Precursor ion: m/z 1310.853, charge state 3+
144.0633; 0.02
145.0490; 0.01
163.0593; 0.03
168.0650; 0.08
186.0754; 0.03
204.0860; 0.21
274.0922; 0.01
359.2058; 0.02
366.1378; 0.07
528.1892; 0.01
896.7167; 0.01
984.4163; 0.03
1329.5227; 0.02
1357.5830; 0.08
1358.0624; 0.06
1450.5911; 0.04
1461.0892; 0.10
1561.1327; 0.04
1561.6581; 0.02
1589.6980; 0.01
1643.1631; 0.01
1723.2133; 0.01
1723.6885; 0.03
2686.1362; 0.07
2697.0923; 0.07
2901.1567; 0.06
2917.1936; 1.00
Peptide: none found
Observed mass: 3929.537 Da

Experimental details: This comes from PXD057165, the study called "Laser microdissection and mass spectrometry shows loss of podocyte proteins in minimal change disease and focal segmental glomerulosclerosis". Taxon: Homo sapiens. enzyme=trypsin. The peptides were measured on Q Exactive.